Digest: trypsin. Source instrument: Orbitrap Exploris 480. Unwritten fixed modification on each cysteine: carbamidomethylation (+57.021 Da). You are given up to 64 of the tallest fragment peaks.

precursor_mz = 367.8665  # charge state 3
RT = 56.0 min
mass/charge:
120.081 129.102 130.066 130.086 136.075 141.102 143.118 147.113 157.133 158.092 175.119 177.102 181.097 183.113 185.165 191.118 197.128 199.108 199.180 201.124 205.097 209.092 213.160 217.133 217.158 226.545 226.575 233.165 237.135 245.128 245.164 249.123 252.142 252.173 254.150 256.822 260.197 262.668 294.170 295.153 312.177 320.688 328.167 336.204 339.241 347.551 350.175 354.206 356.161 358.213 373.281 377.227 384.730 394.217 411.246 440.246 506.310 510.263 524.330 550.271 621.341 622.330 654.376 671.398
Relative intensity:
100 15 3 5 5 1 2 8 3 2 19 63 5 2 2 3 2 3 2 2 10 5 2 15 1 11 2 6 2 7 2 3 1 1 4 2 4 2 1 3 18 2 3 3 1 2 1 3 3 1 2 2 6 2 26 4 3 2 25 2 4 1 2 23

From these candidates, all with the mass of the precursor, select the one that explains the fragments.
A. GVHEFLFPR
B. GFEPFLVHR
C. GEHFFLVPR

Answer B: GFEPFLVHR. Count the b and y ions that match: 1 for A, 9 for B and 1 for C.

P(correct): 0.99
Peak identities:
Imm-F	120.081
a2	177.102
y3	411.246
y4	524.330
y5	671.398
y1	175.119
y2	312.177
int. PF-CO	217.133
b2	205.097
int. PF	245.128
y6 2+	384.730
y7-H2O 2+	440.246
y2-NH3	295.153
y5 2+	336.204
y4 2+	262.668
int. LV-CO	185.165
y6 3+	256.822
y3-NH3	394.217
y1-NH3	158.092
int. VH	237.135
y5-NH3	654.376
int. LV	213.160
int. PFL	358.213